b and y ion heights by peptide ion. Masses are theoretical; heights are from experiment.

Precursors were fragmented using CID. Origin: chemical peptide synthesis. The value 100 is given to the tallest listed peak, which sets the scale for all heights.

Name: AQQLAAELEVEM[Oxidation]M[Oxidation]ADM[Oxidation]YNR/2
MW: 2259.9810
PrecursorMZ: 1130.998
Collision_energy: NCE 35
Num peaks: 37
328.162 1 b3
441.246 3 b4
452.225 21 y3
512.283 7 b5
583.320 11 b6
599.261 23 y4
604.723 1 y9(2+)
654.257 1 y10(2+)
712.362 16 b7
714.288 36 y5
775.320 2 y12(2+)
785.325 24 y6
825.446 26 b8
875.360 1 y14(2+)
910.879 1 y15(2+)
932.360 25 y7
954.489 47 b9
967.421 2 y16(2+)
1031.450 12 y17(2+)
1053.557 64 b10
1079.396 63 y8
1095.479 3 y18(2+)
1182.600 29 b11
1208.438 100 y9
1307.506 63 y10
1329.635 14 b12
1436.549 60 y11
1476.671 20 b13
1547.708 31 b14
1549.633 51 y12
1662.735 20 b15
1678.676 31 y13
1749.713 30 y14
1809.770 26 b16
1820.750 15 y15
1933.834 4 y16
1972.834 22 b17

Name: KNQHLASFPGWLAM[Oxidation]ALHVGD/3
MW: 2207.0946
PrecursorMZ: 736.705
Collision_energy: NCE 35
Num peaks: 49
214.100 1 y4(2+)
243.145 6 b2
254.635 3 b4(2+)
290.135 7 y3
306.161 2 y6(2+)
311.177 3 b5(2+)
346.696 3 b6(2+)
371.204 5 b3
379.679 2 y7(2+)
390.212 4 b7(2+)
415.197 6 y8(2+)
427.194 35 y4
508.263 15 b4
512.272 11 b9(2+)
540.278 15 y5
540.783 15 b10(2+)
564.779 9 y10(2+)
593.290 10 y11(2+)
611.315 23 y6
621.347 26 b5
633.823 39 b11(2+)
641.816 59 y12(2+)
690.365 100 b12(2+)
692.384 80 b6
715.350 56 y13(2+)
725.883 30 b13(2+)
758.350 18 y7
779.416 12 b7
794.385 6 y15(2+)
799.401 14 b14(2+)
829.387 53 y8
834.919 17 b15(2+)
850.927 4 y16(2+)
891.461 66 b16(2+)
919.456 7 y17(2+)
926.484 33 b8
942.471 27 y9
959.991 50 b17(2+)
1023.537 7 b9
1038.036 12 b19(2+)
1040.507 4 y19(2+)
1080.558 7 b10
1128.551 4 y10
1185.572 6 y11
1266.638 4 b11
1282.625 6 y12
1379.722 2 b12
1429.693 1 y13
1587.762 1 y15

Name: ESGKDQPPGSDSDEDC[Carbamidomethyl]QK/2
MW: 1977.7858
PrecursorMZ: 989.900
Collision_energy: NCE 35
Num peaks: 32
275.171 1 y2
402.198 2 b4
435.202 19 y3
517.225 10 b5
550.229 10 y4
593.255 2 b12(2+)
645.284 23 b6
667.762 3 y12(2+)
679.272 25 y5
742.337 5 b7
772.803 1 b15(2+)
794.299 2 y6
839.389 1 b8
853.352 6 y15(2+)
881.331 36 y7
896.411 1 b9
916.847 5 b17(2+)
983.443 6 b10
996.357 2 y8
1083.390 3 y9
1098.470 12 b11
1140.411 11 y10
1237.464 22 y11
1300.529 13 b13
1334.516 100 y12
1429.571 5 b14
1462.575 6 y13
1544.598 14 b15
1577.602 8 y14
1704.629 3 b16
1705.697 1 y15
1832.688 1 b17

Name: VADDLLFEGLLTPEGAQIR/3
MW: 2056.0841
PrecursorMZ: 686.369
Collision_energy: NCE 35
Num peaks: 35
244.153 4 y4(2+)
286.140 4 b3
288.203 5 y2
337.185 1 y6(2+)
385.711 72 y7(2+)
401.167 5 b4
416.262 4 y3
436.235 27 y8(2+)
487.299 9 y4
492.777 5 y9(2+)
514.251 21 b5
544.320 21 y5
549.319 9 y10(2+)
577.830 17 y11(2+)
627.335 29 b6
642.351 40 y12(2+)
673.363 20 y6
715.886 20 y13(2+)
770.416 100 y7
772.428 26 y14(2+)
774.403 17 b7
828.970 6 y15(2+)
871.463 33 y8
886.483 10 y16(2+)
903.446 15 b8
943.997 22 y17(2+)
960.467 7 b9
979.515 2 y18(2+)
984.547 6 y9
1073.551 19 b10
1097.631 4 y10
1154.653 2 y11
1186.635 22 b11
1283.695 1 y12
1287.683 11 b12

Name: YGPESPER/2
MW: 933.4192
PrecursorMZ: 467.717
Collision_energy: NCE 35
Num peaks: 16
175.119 1 y1
221.092 3 b2
304.162 1 y2
309.148 1 y5(2+)
318.145 1 b3
357.674 100 y6(2+)
386.185 6 y7(2+)
401.214 9 y3
447.187 5 b4
488.246 15 y4
534.219 2 b5
617.289 3 y5
631.272 1 b6
714.342 9 y6
760.315 1 b7
771.363 6 y7

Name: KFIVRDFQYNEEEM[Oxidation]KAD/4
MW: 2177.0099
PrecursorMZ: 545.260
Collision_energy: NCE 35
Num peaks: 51
167.092 1 y3(2+)
195.131 1 b3(2+)
205.082 2 y2
240.610 3 y4(2+)
253.822 1 b6(3+)
276.171 2 b2
305.131 4 y5(2+)
322.716 1 b5(2+)
333.177 7 y3
345.531 1 b8(3+)
369.652 6 y6(2+)
380.229 1 b6(2+)
389.255 1 b3
399.885 2 b9(3+)
434.174 9 y7(2+)
437.900 14 b10(3+)
453.763 3 b7(2+)
480.212 24 y4
480.914 74 b11(3+)
488.323 2 b4
491.195 7 y8(2+)
517.793 91 b8(2+)
523.928 26 b12(3+)
564.239 2 y13(3+)
566.942 14 b13(3+)
572.727 1 y9(2+)
597.261 1 y14(3+)
599.324 40 b9(2+)
609.255 58 y5
615.954 10 b14(3+)
636.756 1 y10(2+)
644.424 1 b5
656.346 59 b10(2+)
658.652 38 b15(3+)
682.331 100 b16(3+)
710.290 1 y11(2+)
720.867 87 b11(2+)
738.297 28 y6
759.451 2 b6
767.804 2 y12(2+)
785.388 25 b12(2+)
849.910 4 b13(2+)
867.340 6 y7
895.388 1 y14(2+)
906.520 1 b7
923.427 7 b14(2+)
951.931 1 y15(2+)
981.383 1 y8
987.475 7 b15(2+)
1022.993 1 b16(2+)
1034.578 1 b8

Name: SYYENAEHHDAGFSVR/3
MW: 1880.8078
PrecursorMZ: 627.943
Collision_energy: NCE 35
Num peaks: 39
175.119 1 y1
181.113 1 y3(2+)
251.103 19 b2
274.187 1 y2
283.158 1 y5(2+)
318.677 1 y6(2+)
361.219 3 y3
376.190 1 y7(2+)
414.166 8 b3
444.720 11 y8(2+)
497.699 1 b8(2+)
508.288 3 y4
513.249 14 y9(2+)
543.209 5 b4
565.309 15 y5
566.228 10 b9(2+)
577.771 12 y10(2+)
613.289 26 y11(2+)
623.742 1 b10(2+)
636.346 23 y6
657.251 1 b5
659.260 13 b11(2+)
670.311 69 y12(2+)
687.771 3 b12(2+)
728.289 3 b6
734.832 100 y13(2+)
751.373 13 y7
761.305 3 b13(2+)
804.821 1 b14(2+)
857.331 1 b7
888.432 9 y8
897.895 5 y15(2+)
994.390 3 b8
1025.491 4 y9
1131.449 1 b9
1154.534 1 y10
1225.571 1 y11
1317.513 1 b11
1339.614 1 y12

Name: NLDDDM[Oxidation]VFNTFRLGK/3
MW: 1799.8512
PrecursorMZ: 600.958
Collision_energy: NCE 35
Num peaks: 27
204.134 1 y2
228.134 45 b2
237.163 1 y4(2+)
310.698 1 y5(2+)
317.218 2 y3
343.161 5 b3
361.221 2 y6(2+)
418.243 8 y7(2+)
458.188 3 b4
473.319 2 y4
491.777 20 y8(2+)
541.311 9 y9(2+)
573.215 9 b5
614.829 14 y10(2+)
620.388 2 y5
672.342 25 y11(2+)
721.436 4 y6
729.856 100 y12(2+)
742.827 2 b12(2+)
799.369 2 b13(2+)
819.319 3 b7
827.880 3 b14(2+)
835.478 7 y7
843.911 17 y14(2+)
966.387 1 b8
982.547 1 y8
1080.430 1 b9

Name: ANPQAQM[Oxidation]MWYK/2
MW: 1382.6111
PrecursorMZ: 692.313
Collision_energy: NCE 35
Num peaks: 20
283.140 1 b3
310.176 2 y2
387.669 1 y5(2+)
411.199 2 b4
482.236 2 b5
487.217 1 y7(2+)
496.255 4 y3
551.246 2 y8(2+)
599.773 100 y9(2+)
610.294 9 b6
627.296 14 y4
656.794 4 y10(2+)
774.331 3 y5
888.370 3 b8
902.390 5 y6
973.427 4 y7
1074.450 1 b9
1101.486 1 y8
1198.538 4 y9
1237.513 4 b10

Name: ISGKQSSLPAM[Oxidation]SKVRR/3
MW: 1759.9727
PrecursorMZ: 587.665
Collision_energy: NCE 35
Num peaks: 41
175.119 3 y1
201.123 3 b2
215.648 1 y3(2+)
258.145 1 b3
279.695 1 y4(2+)
323.211 1 y5(2+)
331.220 1 y2
386.240 8 b4
396.729 1 y6(2+)
401.227 3 b8(2+)
430.288 2 y3
432.248 2 y7(2+)
449.753 1 b9(2+)
480.774 19 y8(2+)
485.272 1 b10(2+)
514.298 18 b5
537.316 9 y9(2+)
558.383 2 y4
558.790 1 b11(2+)
580.832 13 y10(2+)
601.330 8 b6
602.306 5 b12(2+)
624.348 70 y11(2+)
645.415 2 y5
666.353 8 b13(2+)
688.362 100 b7
688.377 100 y12(2+)
715.887 2 b14(2+)
752.425 12 y13(2+)
780.936 78 y14(2+)
792.451 13 y6
793.938 12 b15(2+)
801.446 4 b8
824.452 47 y15(2+)
863.488 1 y7
898.499 1 b9
960.541 1 y8
969.536 1 b10
1073.625 1 y9
1116.572 1 b11
1203.604 1 b12

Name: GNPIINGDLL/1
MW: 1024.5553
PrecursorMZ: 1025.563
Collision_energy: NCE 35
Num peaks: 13
360.213 1 y3
382.208 7 b4
417.234 1 y4
495.293 21 b5
531.277 9 y5
609.336 9 b6
644.361 28 y6
666.357 5 b7
757.445 1 y7
781.384 25 b8
854.498 79 y8
894.468 100 b9
968.541 1 y9